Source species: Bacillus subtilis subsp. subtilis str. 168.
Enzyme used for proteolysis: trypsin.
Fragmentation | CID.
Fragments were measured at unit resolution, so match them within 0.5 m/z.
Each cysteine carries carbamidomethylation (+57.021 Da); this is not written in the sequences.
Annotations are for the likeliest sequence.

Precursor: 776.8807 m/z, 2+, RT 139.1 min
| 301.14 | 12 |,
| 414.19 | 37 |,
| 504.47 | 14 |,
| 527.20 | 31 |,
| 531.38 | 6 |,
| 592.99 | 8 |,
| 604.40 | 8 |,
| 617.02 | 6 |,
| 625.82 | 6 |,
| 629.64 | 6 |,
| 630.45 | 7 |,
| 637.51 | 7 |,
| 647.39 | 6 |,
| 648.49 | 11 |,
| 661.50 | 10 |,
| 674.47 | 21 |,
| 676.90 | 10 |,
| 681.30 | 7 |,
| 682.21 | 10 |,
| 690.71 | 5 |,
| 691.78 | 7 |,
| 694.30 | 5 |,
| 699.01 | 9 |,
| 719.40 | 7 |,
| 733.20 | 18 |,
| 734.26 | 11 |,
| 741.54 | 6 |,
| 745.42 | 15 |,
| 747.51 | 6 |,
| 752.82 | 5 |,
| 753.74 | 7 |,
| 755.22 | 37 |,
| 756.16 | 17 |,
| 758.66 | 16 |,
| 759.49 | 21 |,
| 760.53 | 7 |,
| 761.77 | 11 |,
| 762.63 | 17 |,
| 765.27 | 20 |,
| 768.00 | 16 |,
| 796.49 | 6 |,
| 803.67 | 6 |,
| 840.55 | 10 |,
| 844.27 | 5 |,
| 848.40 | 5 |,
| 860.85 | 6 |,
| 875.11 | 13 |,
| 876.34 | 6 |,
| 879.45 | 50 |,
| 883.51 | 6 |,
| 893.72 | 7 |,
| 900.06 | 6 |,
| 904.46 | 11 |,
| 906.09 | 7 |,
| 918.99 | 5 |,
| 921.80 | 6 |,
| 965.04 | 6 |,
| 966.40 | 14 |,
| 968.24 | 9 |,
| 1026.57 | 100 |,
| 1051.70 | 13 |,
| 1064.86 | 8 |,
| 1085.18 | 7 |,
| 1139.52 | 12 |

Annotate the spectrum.
y7+ at 879.45, y8+ at 1026.57, y9+ at 1139.52, b2+ at 301.14, b3+ at 414.19, b4+ at 527.20, b5+ at 674.47, y6-NH3+ at 765.27, b7-NH3+ at 883.51, precursor-H2O++ at 768.00

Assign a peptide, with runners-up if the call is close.
[Carbamyl]-EQLIFPEIDYDK
Certainty: 90%

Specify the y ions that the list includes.
y7, y8 and y9.